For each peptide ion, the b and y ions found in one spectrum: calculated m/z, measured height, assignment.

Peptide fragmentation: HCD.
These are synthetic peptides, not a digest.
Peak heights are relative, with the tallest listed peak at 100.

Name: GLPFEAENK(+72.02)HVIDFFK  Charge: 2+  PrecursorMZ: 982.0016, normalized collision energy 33
[
(147.113; 68) (y1)
(171.113; 14) (b2)
(268.166; 30) (b3)
(294.181; 83) (y2)
(415.234; 6) (b4)
(441.250; 86) (y3)
(544.277; 10) (b5)
(556.277; 79) (y4)
(669.361; 57) (y5)
(674.848; 7) (y10^2)
(710.367; 13) (y11^2)
(768.429; 45) (y6)
(774.888; 16) (y12^2)
(848.422; 22) (y13^2)
(896.949; 100) (y14^2)
(905.488; 71) (y7)
(1105.604; 29) (y8)
(1195.574; 19) (b10)
(1219.647; 50) (y9)
(1294.643; 16) (b11)
(1348.690; 42) (y10)
(1407.727; 13) (b12)
(1419.727; 59) (y11)
(1522.754; 9) (b13)
(1548.769; 33) (y12)
(1695.838; 18) (y13)
(1792.891; 7) (y14)
]

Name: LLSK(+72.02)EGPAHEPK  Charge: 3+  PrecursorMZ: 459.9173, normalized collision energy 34
[
(147.113; 92) (y1)
(187.108; 2) (y3^2)
(227.175; 28) (b2)
(244.166; 100) (y2)
(314.207; 10) (b3)
(339.682; 5) (y6^2)
(368.193; 7) (y7^2)
(373.208; 14) (y3)
(432.714; 3) (y8^2)
(510.267; 22) (y4)
(532.772; 22) (y9^2)
(567.793; 4) (b10^2)
(576.288; 37) (y10^2)
(581.304; 10) (y5)
(632.830; 10) (y11^2)
(678.357; 30) (y6)
(700.388; 5) (b6)
(735.378; 99) (y7)
(864.421; 85) (y8)
(1064.537; 6) (y9)
(1151.569; 5) (y10)
]

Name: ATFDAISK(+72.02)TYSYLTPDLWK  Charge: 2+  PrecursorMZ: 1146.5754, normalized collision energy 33
[
(147.113; 10) (y1)
(173.092; 11) (b2)
(320.160; 4) (b3)
(333.192; 29) (y2)
(435.187; 29) (b4)
(446.276; 16) (y3)
(506.225; 24) (b5)
(561.303; 6) (y4)
(619.309; 5) (b6)
(658.356; 100) (y5)
(706.341; 3) (b7)
(759.404; 34) (y6)
(872.488; 11) (y7)
(906.457; 4) (b8)
(1007.504; 3) (b9)
(1035.551; 8) (y8)
(1122.583; 19) (y9)
(1285.646; 18) (y10)
(1386.694; 23) (y11)
(1586.810; 6) (y12)
(1673.842; 24) (y13)
]

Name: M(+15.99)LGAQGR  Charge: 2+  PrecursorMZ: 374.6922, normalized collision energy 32
[
(175.119; 7) (y1)
(216.122; 1) (y4^2)
(232.140; 11) (y2)
(244.632; 1) (y5^2)
(261.127; 11) (b2)
(301.174; 1) (y6^2)
(318.148; 3) (b3)
(360.199; 8) (y3)
(431.236; 11) (y4)
(488.258; 100) (y5)
(517.244; 1) (b5)
(601.342; 16) (y6)
]

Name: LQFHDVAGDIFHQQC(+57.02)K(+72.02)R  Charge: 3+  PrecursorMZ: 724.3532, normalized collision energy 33
[
(175.119; 35) (y1)
(242.150; 100) (b2)
(375.235; 12) (y2)
(389.218; 16) (b3)
(492.233; 5) (b9^2)
(526.277; 11) (b4)
(622.309; 2) (b11^2)
(641.304; 32) (b5)
(680.825; 13) (y10^2)
(690.838; 7) (b12^2)
(740.373; 25) (b6)
(754.868; 5) (b13^2)
(811.410; 16) (b7)
(818.897; 2) (b14^2)
(868.431; 5) (b8)
(983.458; 60) (b9)
(1096.542; 27) (b10)
(1243.611; 20) (b11)
(1360.643; 9) (y10)
]

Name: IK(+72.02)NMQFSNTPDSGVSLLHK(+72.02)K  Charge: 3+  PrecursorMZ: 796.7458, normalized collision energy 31
[
(147.113; 37) (y1)
(314.207; 77) (b2)
(347.229; 23) (y2)
(399.248; 8) (y6^2)
(428.250; 63) (b3)
(448.782; 4) (y7^2)
(461.229; 20) (b7^2)
(477.293; 3) (y8^2)
(484.288; 54) (y3)
(518.250; 6) (b8^2)
(520.809; 22) (y9^2)
(559.291; 22) (b4)
(568.774; 18) (b9^2)
(578.322; 3) (y10^2)
(597.372; 26) (y4)
(626.848; 80) (y11^2)
(674.814; 10) (b11^2)
(677.372; 21) (y12^2)
(687.349; 32) (b5)
(710.456; 10) (y5)
(718.330; 8) (b12^2)
(734.394; 8) (y13^2)
(746.840; 9) (b13^2)
(777.910; 3) (y14^2)
(834.418; 18) (b6)
(851.444; 13) (y15^2)
(896.556; 7) (y7)
(915.473; 3) (y16^2)
(921.450; 1) (b7)
(953.578; 10) (y8)
(1035.493; 5) (b8)
(1038.015; 21) (y18^2)
(1040.610; 32) (y9)
(1121.562; 2) (b19^2)
(1136.541; 12) (b9)
(1138.073; 24) (y19^2)
(1155.637; 17) (y10)
(1233.593; 4) (b10)
(1252.690; 100) (y11)
(1353.737; 9) (y12)
(1554.812; 10) (y14)
(1701.881; 2) (y15)
]

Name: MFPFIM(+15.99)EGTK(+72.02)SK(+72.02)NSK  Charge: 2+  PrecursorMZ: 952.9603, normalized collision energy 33
[
(147.113; 79) (y1)
(234.145; 36) (y2)
(279.116; 61) (b2)
(348.188; 42) (y3)
(635.336; 67) (y5)
(813.906; 72) (y13^2)
(993.521; 100) (y8)
(1122.564; 59) (y9)
(1269.599; 71) (y10)
]

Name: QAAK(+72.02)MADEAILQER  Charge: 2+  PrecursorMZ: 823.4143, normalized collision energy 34
[
(175.119; 54) (y1)
(200.103; 27) (b2)
(271.140; 40) (b3)
(304.162; 12) (y2)
(432.220; 15) (y3)
(471.256; 10) (b4)
(545.304; 32) (y4)
(658.388; 14) (y5)
(729.425; 27) (y6)
(858.468; 53) (y7)
(973.495; 53) (y8)
(1044.532; 94) (y9)
(1175.573; 100) (y10)
(1375.689; 32) (y11)
(1446.726; 35) (y12)
]

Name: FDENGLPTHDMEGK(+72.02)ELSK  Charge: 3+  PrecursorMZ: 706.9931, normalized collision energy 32
[
(147.113; 25) (y1)
(234.145; 32) (y2)
(263.103; 71) (b2)
(347.229; 11) (y3)
(392.145; 10) (b3)
(476.271; 16) (y4)
(506.188; 2) (b4)
(506.230; 3) (b9^2)
(563.210; 5) (b5)
(623.293; 36) (y10^2)
(673.816; 7) (y11^2)
(676.388; 2) (y5)
(722.343; 100) (y12^2)
(733.409; 17) (y6)
(778.885; 14) (y13^2)
(807.396; 19) (y14^2)
(822.354; 1) (b14^2)
(862.452; 9) (y7)
(864.417; 17) (y15^2)
(874.394; 1) (b8)
(928.938; 18) (y16^2)
(986.452; 17) (y17^2)
(986.933; 29) (b17^2)
(993.492; 14) (y8)
(1108.519; 14) (y9)
(1126.480; 1) (b10)
(1245.578; 11) (y10)
(1346.626; 3) (y11)
(1443.678; 21) (y12)
]

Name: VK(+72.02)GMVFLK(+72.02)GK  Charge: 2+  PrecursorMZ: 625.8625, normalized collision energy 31
[
(147.113; 30) (y1)
(204.134; 24) (y2)
(300.192; 50) (b2)
(357.213; 32) (b3)
(382.239; 1) (y6^2)
(404.250; 40) (y3)
(488.254; 18) (b4)
(517.334; 20) (y4)
(576.328; 19) (y9^2)
(664.403; 33) (y5)
(763.471; 20) (y6)
(847.475; 10) (b7)
(894.512; 11) (y7)
(951.533; 100) (y8)
(1151.649; 11) (y9)
]

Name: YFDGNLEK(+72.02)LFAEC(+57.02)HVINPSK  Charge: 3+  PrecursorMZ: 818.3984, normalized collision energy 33
[
(147.113; 53) (y1)
(234.145; 21) (y2)
(311.139; 41) (b2)
(331.198; 100) (y3)
(426.166; 15) (b3)
(445.241; 60) (y4)
(558.325; 25) (y5)
(657.393; 12) (y6)
(710.314; 17) (b6)
]

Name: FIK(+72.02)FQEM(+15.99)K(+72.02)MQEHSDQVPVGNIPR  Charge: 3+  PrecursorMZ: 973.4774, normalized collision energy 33
[
(175.119; 48) (y1)
(261.160; 15) (b2)
(272.172; 33) (y2)
(461.276; 65) (b3)
(556.320; 14) (y5)
(752.441; 100) (y7)
(979.568; 21) (y9)
(1181.627; 32) (y11)
]

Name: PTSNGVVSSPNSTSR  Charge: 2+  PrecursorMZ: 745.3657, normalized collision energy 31
[
(175.119; 53) (y1)
(199.108; 57) (b2)
(262.151; 11) (y2)
(286.140; 6) (b3)
(363.199; 1) (y3)
(450.231; 7) (y4)
(457.204; 8) (b5)
(517.267; 2) (y10^2)
(661.326; 28) (y6)
(742.373; 3) (b8)
(748.358; 31) (y7)
(835.390; 100) (y8)
(934.459; 95) (y9)
(1033.527; 22) (y10)
(1090.549; 39) (y11)
]